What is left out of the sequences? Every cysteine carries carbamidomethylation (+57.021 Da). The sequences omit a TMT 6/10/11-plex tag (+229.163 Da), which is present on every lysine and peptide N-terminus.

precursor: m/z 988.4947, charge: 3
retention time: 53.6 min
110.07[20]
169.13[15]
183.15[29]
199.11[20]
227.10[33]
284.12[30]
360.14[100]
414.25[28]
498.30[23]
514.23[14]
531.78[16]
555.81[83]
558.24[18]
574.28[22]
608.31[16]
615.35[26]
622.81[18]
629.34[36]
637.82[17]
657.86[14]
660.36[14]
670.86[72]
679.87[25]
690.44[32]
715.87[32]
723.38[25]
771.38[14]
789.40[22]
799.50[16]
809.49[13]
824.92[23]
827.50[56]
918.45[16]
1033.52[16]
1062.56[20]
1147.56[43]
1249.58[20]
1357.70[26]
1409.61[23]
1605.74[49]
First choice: ILFSHPADFTPVCTTEFYAFQSR - 0.99
Molecular formula: C135[13C]4H200N31[15N]O38S | Monoisotopic mass: 2962.4527 Da | Precursor mass error: +3.2 ppm | Intensity explained: 52% | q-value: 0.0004 | Organism: Oceanidesulfovibrio marinus | Residues whose order the peaks leave open: I1-S4, P6-A7, P11-V12, T14-E16, A19-R23
Fragment matches:
ion	m/z
y5	608.31
y6	771.38
y7	918.45
y10	1249.58
y11	1409.61
y13	1605.74
b4	690.44
b5	827.50
b5++	414.25
b7++	498.30
b8++	555.81
b9++	629.34
b10++	679.87
b5-H2O	809.49
b10-H2O++	670.86
a5	799.50
int(TP)	199.11
int(PAD)	284.12
imm. H	110.07

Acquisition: Sample organism: Oceanidesulfovibrio marinus. Sample conditions: run type: fraction series; strain: CS1; material: cells. Digestion of the proteins employed trypsin. These are HCD spectra acquired on Q Exactive Plus.